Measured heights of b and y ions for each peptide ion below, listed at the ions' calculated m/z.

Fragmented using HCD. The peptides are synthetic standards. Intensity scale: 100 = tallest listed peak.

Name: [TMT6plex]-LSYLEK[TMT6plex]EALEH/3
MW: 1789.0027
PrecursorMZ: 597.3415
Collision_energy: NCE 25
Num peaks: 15
156.077 84 y1
285.119 20 y2
343.254 2 b1
398.203 5 y3
469.241 4 y4
478.274 4 y6^2+
542.795 2 y7^2+
599.337 1 y8^2+
661.392 15 b7^2+
696.911 26 b8^2+
706.434 1 b4
724.385 2 y10^2+
753.453 41 b9^2+
817.974 100 b10^2+
835.476 2 b5

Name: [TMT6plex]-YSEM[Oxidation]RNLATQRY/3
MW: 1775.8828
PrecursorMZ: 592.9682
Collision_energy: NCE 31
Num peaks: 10
456.726 10 b5^2+
480.266 10 b2
511.281 40 y8^2+
567.289 30 y4
584.798 60 y9^2+
605.808 20 b8^2+
609.308 100 b3
638.326 30 y5
751.410 10 y6
865.453 20 y7

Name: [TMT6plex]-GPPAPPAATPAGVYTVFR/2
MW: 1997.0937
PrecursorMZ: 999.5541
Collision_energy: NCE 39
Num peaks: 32
175.119 20 y1
287.192 87 b1
322.187 6 y2
384.244 50 b2
421.256 4 y3
481.297 10 b3
505.277 4 y9^2+
522.303 5 y4
552.334 100 b4
649.387 4 b5
675.364 4 y13^2+
685.367 7 y5
723.891 33 y14^2+
784.435 2 y6
817.477 7 b7
841.457 5 y7
856.462 19 y17^2+
888.514 10 b8
912.494 3 y8
989.562 18 b9
1009.547 33 y9
1110.594 9 y10
1157.652 2 b11
1181.631 10 y11
1214.673 2 b12
1252.668 7 y12
1313.741 2 b13
1349.721 23 y13
1446.774 54 y14
1517.811 6 y15
1614.864 10 y16
1711.917 4 y17

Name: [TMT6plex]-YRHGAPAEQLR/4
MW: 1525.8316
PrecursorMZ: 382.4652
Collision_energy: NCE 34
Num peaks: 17
175.119 21 y1
229.469 2 b3^3+
272.156 3 b5^3+
288.203 16 y2
304.506 2 b6^3+
343.700 2 b3^2+
357.201 1 y6^2+
371.200 1 b8^3+
372.211 23 b4^2+
393.234 4 b1
407.730 100 b5^2+
416.262 24 y3
456.256 20 b6^2+
491.775 29 b7^2+
545.304 14 y4
556.296 10 b8^2+
616.341 5 y5

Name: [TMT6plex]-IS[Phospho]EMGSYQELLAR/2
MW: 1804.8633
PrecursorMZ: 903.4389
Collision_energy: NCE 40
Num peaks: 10
175.119 100 y1
246.156 15 y2
343.254 65 b1
359.240 13 y3
472.324 44 y4
601.367 12 y5
892.489 9 y7
1036.542 20 y9
1167.583 20 y10
1296.625 15 y11

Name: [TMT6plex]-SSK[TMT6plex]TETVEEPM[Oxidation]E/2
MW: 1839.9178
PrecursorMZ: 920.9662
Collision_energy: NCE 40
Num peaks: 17
148.060 6 y1
295.096 65 y2
317.202 12 b1
392.149 100 y3
404.234 8 b2
546.819 81 b6^2+
596.353 50 b7^2+
660.874 96 b8^2+
725.396 61 b9^2+
761.492 16 b3
773.922 15 b10^2+
862.540 9 b4
991.582 24 b5
1092.630 25 b6
1191.698 16 b7
1320.741 21 b8
1449.784 8 b9

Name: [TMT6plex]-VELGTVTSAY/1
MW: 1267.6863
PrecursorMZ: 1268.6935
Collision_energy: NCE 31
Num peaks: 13
253.118 1 y2
329.239 28 b1
441.198 1 y4
458.281 76 b2
571.365 50 b3
628.387 45 b4
729.434 100 b5
811.420 1 y8
828.503 77 b6
929.551 52 b7
940.462 1 y9
1016.583 36 b8
1087.620 27 b9

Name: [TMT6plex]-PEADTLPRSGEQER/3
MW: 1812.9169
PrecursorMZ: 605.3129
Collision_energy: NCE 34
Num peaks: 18
175.119 13 y1
432.220 4 y3
456.266 4 b2
479.739 4 y8^2+
527.303 2 b3
536.281 1 y9^2+
555.311 3 b8^2+
586.805 100 y10^2+
618.284 2 y5
627.338 1 b10^2+
642.330 44 b4
679.837 5 y12^2+
691.859 8 b11^2+
705.316 5 y6
743.377 11 b5
755.889 3 b12^2+
820.410 13 b13^2+
856.461 3 b6

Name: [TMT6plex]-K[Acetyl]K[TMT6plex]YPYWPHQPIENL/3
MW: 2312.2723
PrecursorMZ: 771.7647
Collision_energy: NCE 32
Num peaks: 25
132.102 7 y1
200.642 1 b1^2+
246.145 17 y2
375.187 17 y3
379.270 7 b2^2+
400.276 2 b1
460.802 23 b3^2+
488.271 3 y4
509.328 1 b4^2+
585.324 100 y5
590.860 41 b5^2+
683.900 91 b6^2+
713.383 14 y6
732.426 9 b7^2+
757.534 2 b2
800.956 62 b8^2+
864.985 63 b9^2+
913.511 1 b10^2+
920.597 5 b3
947.495 8 y8
970.053 3 b11^2+
1034.575 3 b12^2+
1180.713 4 b5
1366.792 9 b6
1393.690 2 y11